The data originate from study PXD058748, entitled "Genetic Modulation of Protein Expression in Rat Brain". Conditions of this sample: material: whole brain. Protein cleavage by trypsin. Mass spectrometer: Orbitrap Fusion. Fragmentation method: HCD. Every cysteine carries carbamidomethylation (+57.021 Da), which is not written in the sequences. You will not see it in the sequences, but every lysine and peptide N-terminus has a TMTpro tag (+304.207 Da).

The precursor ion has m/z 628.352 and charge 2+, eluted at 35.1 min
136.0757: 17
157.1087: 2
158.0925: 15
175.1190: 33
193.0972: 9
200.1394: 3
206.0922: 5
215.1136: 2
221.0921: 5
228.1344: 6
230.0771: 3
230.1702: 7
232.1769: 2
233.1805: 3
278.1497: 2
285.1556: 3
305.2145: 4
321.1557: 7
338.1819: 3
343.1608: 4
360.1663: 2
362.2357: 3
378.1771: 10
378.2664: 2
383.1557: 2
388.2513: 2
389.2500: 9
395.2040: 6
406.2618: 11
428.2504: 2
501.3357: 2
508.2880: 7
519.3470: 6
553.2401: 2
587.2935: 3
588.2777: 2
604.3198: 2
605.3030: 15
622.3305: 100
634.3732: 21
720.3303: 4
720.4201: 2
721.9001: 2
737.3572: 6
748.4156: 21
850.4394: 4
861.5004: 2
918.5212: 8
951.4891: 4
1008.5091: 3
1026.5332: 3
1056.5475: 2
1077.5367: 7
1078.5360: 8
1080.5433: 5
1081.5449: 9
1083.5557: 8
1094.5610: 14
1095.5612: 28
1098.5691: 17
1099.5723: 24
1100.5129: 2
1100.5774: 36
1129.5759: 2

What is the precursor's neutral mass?
It is 1254.689 Da, since (m/z − 1.00728) × 2 gives that value.

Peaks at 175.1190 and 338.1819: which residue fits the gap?
The gap amounts to 163.0629; the matching residue is tyrosine (Y) at residue mass 163.0633.

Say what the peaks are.
175.1190 [y1] | 338.1819 [y2] | 395.2040 [y3] | 508.2880 [y4] | 622.3305 [y5] | 737.3572 [y6] | 850.4394 [y7] | 406.2618 [b1] | 519.3470 [b2] | 634.3732 [b3] | 748.4156 [b4] | 861.5004 [b5] | 918.5212 [b6] | 157.1087 [y1-18] | 158.0925 [y1-17] | 321.1557 [y2-17] | 378.1771 [y3-17] | 605.3030 [y5-17] | 720.3303 [y6-17] | 501.3357 [b2-18] | 378.2664 [a1] | 720.4201 [a4] | 193.0972 [internal GY-28] | 200.1394 [internal NL-28] | 221.0921 [internal GY] | 228.1344 [internal NL] | 230.0771 [internal DN] | 285.1556 [internal NLG] | 343.1608 [internal LDN] | 136.0757 [immonium Y] | 305.2145 [whole tag]

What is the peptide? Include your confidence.
TLDNLGYR
Conf.: high, 99%

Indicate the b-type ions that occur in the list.
b1, b2, b3, b4, b5 and b6.

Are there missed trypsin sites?
Missed sites: 0.